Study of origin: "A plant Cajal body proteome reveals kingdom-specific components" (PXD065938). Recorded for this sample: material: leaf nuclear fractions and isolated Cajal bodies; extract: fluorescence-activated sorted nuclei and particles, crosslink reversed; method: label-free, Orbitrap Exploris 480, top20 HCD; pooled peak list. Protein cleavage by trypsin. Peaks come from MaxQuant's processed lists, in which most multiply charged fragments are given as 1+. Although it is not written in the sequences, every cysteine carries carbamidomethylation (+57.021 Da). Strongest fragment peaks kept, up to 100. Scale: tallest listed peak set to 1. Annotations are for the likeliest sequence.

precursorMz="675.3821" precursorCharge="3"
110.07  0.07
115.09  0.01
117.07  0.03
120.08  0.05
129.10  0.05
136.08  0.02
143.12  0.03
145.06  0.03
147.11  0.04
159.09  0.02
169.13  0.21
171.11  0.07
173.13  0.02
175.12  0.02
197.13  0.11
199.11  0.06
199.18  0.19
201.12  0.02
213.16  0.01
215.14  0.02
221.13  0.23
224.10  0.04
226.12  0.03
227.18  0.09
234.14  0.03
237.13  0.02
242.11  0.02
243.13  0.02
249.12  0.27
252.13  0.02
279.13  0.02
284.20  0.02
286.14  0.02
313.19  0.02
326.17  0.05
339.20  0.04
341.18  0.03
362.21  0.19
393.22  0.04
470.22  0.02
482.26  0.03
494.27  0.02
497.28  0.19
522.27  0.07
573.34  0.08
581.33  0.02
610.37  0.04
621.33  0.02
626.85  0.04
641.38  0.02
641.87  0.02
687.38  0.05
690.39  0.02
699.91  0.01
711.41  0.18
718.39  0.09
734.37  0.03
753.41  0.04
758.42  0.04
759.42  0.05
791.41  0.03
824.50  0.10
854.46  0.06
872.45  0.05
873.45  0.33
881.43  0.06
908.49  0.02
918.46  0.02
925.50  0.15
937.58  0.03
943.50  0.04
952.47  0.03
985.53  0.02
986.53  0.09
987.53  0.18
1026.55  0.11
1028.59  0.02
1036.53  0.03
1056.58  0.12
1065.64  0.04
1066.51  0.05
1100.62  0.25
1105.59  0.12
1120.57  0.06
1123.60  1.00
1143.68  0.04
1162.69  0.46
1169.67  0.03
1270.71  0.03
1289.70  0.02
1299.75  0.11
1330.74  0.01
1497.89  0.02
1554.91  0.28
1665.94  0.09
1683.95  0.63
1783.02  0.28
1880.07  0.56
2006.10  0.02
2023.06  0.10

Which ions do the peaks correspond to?
* 175.12 = y1
* 497.28 = y4
* 610.37 = y5
* 711.41 = y6
* 824.50 = y7
* 937.58 = y8
* 1065.64 = y10
* 1162.69 = y11
* 1299.75 = y12
* 699.91 = y13++
* 1497.89 = y14
* 1554.91 = y15
* 1683.95 = y16
* 1783.02 = y17
* 1880.07 = y18
* 145.06 = b2
* 242.11 = b3
* 341.18 = b4
* 470.22 = b5
* 641.38 = y12-H2O++
* 641.87 = y12-NH3++
* 1665.94 = y16-H2O
* 224.10 = b3-H2O
* 117.07 = a2
* 313.19 = a4
* 226.12 = int PGA
* 286.14 = int VEG
* 326.17 = int PVE
* 339.20 = int LPQ
* 393.22 = int GVVH
* 482.26 = int PVEGV
* 581.33 = int PVEGVV
* 110.07 = immonium H

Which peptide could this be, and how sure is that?
1. GSPVEGVVHPGALITLPQPR	99%